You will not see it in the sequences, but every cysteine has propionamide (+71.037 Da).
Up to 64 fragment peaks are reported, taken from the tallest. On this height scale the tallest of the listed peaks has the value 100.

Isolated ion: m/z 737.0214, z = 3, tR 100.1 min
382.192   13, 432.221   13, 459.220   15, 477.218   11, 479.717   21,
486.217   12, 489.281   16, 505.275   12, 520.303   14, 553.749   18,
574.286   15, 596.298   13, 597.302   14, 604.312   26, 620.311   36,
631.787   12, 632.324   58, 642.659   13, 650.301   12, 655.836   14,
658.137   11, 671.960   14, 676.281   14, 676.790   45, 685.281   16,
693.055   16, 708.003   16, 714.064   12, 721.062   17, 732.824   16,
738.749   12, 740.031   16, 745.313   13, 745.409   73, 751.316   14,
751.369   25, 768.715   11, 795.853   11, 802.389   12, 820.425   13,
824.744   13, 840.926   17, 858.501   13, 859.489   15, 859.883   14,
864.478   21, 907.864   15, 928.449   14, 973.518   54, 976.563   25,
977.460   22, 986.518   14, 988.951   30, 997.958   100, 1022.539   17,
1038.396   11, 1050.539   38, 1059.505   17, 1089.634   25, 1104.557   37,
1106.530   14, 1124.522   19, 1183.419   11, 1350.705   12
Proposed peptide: TIEDFHNTFMDLIEQVEK (90%)
Formula: C98H149N23O33S; Monoisotopic mass: 2208.0409 Da; Share of listed intensity explained: 33%; Source protein: Ubiquitin thioesterase OTUB1 (OTUB1, Q96FW1); Location: 134-151; Species: Homo sapiens; Stretches of unproven order: T1-I2, E3-F5, H6-T8, E14-K18
What each peak is: b8++ at 479.717, internal EQVE at 486.217, y5+ at 632.324, b11++ at 676.281, b12++ at 732.824, y6+ at 745.409, y13++ at 802.389, y8+ at 973.518, y16-H2O++ at 988.951, y16++ at 997.958, y9+ at 1104.557

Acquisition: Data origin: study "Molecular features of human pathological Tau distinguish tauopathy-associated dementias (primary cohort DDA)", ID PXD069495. The specimen is from Homo sapiens. Protease for the digest: trypsin. Recorded on timsTOF Pro.